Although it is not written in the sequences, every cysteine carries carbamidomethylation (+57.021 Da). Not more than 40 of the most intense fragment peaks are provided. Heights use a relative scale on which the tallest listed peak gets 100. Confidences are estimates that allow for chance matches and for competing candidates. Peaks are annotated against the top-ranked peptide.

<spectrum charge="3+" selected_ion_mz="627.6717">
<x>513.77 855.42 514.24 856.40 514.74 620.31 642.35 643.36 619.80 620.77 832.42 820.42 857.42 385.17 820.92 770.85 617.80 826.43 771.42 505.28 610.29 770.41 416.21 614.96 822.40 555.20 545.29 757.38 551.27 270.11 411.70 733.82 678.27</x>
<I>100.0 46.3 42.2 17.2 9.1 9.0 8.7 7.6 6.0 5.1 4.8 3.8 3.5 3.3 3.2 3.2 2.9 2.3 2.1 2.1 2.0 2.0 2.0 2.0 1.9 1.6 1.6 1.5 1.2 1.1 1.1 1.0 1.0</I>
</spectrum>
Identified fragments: y(4) = 416.21, y(5) +E = 545.29, y(6) +P = 642.35, y(7) +D = 757.38, y(9)^2+ +LR = 513.77, y(11)^2+ +PD = 619.80, b(5) = 643.36, b(7) +PD = 855.42, b(7) iso1 = 856.40
Plausible peptides:
1. MLRLEPDLRDPEAVAR (0.90)
Modifications: none; Theoretical neutral mass: 1879.9938 Da; Precursor error: -0.3 ppm; Intensity explained: 63%; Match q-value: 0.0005; From protein: Probable inorganic carbon transporter subunit DabA (dabA, A0A1E7YT73); Location: 600-615

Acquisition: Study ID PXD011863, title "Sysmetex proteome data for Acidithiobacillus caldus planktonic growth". In terms of species, the sample is from Acidithiobacillus caldus. Part of a biomining project studying planktonic and mineral-attached (biofilm) cells of acidophilic bacteria during chalcopyrite bioleaching, alone or in combinations and inoculation orders. This dataset holds proteomes of planktonic Acidithiobacillus caldus cells. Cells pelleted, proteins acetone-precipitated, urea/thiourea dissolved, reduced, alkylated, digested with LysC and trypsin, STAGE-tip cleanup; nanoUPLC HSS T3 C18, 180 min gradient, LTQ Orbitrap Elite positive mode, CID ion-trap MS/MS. Experimental condition: material: planktonic cells. Enzymatic digestion was performed using trypsin. Which instrument? LTQ Orbitrap Elite. Fragment masses are of low resolution, good to about 0.5 m/z.